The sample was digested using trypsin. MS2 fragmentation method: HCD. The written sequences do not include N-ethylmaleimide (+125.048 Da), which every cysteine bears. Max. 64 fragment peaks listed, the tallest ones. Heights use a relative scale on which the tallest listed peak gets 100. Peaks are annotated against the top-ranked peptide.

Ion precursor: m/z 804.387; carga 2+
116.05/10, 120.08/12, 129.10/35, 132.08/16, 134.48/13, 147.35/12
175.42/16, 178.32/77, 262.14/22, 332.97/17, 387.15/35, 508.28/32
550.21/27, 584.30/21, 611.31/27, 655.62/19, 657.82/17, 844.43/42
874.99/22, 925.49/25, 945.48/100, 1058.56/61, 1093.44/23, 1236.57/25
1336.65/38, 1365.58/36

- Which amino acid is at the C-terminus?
  Lysine, written K.

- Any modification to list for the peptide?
  Negative.

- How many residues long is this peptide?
  Number of residues: 15.

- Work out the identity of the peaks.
  262.14: y2+ +DK
508.28: y4+ +FV
844.43: y8+
945.48: y9+ +T
1058.56: y10+ +I
611.31: y11++ +Y
1336.65: y12+ +D
387.15: b4+
550.21: b5+ +Y
129.10: y1-H2O+
120.08: F immonium

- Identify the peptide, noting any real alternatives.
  {"DGVDYITGHAAFVDK": 0.99}

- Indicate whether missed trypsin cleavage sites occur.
  No missed cleavages.

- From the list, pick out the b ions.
  b4 and b5.

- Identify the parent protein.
  FGENESH: predicted gene_7.351 protein (FGENESH: predicted gene_7.351, A0A0K3CHY0, Rhodotorula toruloides), residues 103 to 117; it is shared, with other genes numbering 3.